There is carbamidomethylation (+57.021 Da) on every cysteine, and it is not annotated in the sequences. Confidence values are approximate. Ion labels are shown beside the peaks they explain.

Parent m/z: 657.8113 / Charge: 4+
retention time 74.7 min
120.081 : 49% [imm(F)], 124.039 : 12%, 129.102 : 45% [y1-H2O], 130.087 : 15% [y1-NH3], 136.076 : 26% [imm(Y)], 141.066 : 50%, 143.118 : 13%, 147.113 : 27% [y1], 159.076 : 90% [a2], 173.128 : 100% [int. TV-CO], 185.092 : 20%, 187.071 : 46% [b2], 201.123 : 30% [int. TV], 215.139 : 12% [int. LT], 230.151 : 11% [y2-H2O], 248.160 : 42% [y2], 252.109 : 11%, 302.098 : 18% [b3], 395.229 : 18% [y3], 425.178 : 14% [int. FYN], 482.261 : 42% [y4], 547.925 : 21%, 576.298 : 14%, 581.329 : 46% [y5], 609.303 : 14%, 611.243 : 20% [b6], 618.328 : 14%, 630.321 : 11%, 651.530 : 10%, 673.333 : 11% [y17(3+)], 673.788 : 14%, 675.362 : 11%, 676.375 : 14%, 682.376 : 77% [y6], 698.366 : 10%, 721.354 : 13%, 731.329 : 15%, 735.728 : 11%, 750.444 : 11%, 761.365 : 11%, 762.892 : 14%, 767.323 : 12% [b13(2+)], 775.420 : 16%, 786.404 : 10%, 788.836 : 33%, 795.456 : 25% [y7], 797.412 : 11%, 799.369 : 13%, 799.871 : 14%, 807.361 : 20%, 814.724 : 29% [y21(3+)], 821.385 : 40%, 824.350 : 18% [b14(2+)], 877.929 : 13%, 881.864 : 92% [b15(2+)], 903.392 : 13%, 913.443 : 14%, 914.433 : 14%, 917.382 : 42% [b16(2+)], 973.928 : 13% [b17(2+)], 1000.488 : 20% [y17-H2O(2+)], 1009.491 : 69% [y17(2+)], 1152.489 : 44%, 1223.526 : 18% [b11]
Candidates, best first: {"GEDATHPACQRFYNDALTVSFTK": "99%"}
PTMs: only the fixed ones
Molecular formula: C114H170N32O38S
Backbone bonds with an ion: 14 of 22
Taxon: Trichoplusia ni
Precursor neutral mass: 2627.216 Da
Stretches of unproven order: G1-E2, A4-H6, P7-R11, F12-Y13

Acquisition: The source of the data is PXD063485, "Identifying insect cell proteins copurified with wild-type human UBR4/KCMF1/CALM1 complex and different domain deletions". Organism of origin: Trichoplusia ni. Conditions of this sample: strain: High Five cells; material: purified recombinant human UBR4/KCMF1/CALM1 complex with copurified insect proteins; extract: HisTrap affinity and size-exclusion purification. Protein cleavage by trypsin. Precursors were fragmented using HCD; instrument: Orbitrap Exploris 480.